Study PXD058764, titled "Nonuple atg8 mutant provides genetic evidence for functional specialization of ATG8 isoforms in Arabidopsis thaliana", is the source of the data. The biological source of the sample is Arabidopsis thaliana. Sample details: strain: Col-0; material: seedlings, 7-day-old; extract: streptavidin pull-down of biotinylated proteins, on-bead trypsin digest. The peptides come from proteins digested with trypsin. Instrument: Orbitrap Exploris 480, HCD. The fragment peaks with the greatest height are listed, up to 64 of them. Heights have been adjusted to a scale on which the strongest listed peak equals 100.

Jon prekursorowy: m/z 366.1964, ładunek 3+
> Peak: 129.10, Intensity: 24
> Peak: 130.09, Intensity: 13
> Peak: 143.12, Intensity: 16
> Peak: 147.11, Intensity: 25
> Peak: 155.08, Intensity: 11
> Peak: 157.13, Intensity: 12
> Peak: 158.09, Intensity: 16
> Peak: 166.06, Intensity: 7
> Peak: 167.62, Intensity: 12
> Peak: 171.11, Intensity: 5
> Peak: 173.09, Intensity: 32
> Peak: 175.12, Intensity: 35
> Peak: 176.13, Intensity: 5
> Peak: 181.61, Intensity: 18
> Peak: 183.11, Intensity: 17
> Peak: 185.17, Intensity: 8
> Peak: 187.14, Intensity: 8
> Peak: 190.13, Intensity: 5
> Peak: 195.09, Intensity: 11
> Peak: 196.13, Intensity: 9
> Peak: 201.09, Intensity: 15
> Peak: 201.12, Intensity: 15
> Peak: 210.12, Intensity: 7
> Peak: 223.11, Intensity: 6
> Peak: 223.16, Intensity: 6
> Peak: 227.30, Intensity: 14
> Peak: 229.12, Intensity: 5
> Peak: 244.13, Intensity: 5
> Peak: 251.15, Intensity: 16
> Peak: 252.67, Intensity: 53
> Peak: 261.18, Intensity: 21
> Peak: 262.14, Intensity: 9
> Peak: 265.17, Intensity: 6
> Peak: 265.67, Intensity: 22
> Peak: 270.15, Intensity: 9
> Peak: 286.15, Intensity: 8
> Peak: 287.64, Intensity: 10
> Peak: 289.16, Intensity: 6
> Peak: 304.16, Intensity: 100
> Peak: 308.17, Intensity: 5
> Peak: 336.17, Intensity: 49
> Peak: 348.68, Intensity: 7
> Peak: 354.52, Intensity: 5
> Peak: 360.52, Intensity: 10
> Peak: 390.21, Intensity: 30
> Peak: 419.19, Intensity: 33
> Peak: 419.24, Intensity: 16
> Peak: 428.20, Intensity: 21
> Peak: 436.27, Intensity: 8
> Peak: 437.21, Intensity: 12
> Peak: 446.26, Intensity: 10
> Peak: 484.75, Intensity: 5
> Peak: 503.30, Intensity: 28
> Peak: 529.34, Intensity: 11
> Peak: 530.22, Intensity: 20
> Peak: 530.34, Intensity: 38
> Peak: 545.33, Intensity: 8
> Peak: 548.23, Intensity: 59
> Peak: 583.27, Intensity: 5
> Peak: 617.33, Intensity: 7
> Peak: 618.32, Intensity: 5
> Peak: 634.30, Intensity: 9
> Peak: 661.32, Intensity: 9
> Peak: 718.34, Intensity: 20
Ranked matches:
1. KLHGIEDER - 0.99
Calculated monoisotopic mass: 1095.5673 Da
Precursor mass error: +0.1 ppm
Bond coverage: 8 of 8
Peaks accounted for:
y1 175.12
y2 304.16
y3 419.19
y4 548.23
y5 661.32
y6 718.34
y7(2+) 428.20
y8(2+) 484.75
b3(2+) 190.13
b4 436.27
y1-NH3 158.09
y2-H2O 286.15
y4-H2O 530.22
b3-NH3(2+) 181.61
b4-NH3 419.24
b4-NH3(2+) 210.12
precursor-NH3(3+) 360.52
internal-LHG 308.17
internal-HGIE 437.21